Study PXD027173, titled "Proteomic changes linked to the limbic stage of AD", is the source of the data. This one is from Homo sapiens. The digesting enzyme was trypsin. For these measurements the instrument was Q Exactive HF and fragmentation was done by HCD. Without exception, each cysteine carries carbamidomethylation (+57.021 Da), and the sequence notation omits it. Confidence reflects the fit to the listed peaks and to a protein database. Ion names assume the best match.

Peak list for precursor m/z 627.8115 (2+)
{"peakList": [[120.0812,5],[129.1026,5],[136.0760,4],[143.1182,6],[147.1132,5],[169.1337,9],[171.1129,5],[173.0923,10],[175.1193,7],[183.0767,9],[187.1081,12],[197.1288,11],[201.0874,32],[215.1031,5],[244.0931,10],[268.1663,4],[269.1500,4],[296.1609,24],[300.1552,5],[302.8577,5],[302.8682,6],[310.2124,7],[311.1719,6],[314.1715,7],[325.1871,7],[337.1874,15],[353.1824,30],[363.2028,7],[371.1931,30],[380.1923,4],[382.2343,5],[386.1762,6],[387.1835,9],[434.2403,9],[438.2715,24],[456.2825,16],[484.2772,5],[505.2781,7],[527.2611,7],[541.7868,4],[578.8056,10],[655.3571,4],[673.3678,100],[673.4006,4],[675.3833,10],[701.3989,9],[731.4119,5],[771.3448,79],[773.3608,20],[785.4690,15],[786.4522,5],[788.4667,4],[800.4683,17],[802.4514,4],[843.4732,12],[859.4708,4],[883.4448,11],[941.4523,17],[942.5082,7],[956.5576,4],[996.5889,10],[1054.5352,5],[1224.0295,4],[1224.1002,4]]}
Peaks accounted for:
147.1132	y1
771.3448	y7
386.1762	y7++
941.4523	y9
1054.5352	y10
201.0874	b2
314.1715	b3
371.1931	b4
484.2772	b5
129.1026	y1-H2O
363.2028	y3-H3PO4
434.2403	y4-H3PO4
505.2781	y5-H3PO4
673.3678	y7-H3PO4
337.1874	y7-H3PO4++
786.4522	y8-H3PO4
843.4732	y9-H3PO4
956.5576	y10-H3PO4
183.0767	b2-H2O
296.1609	b3-H2O
353.1824	b4-H2O
173.0923	a2
456.2825	a5
143.1182	int. LG-CO
171.1129	int. LG
268.1663	int. GIP
311.1719	int. PAAA
120.0812	imm F
Sequence: EALGIPAAAS[Phospho]FK 0.99
Modified residues: phosphorylation on S10
Monoisotopic mass: 1253.6057 Da
Mass error: +2.2 ppm
Explained intensity: 62%
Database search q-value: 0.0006
Source protein: Bifunctional purine biosynthesis protein ATIC (ATIC, P31939)
Residues the ladder does not order: E1-A2, P6-F11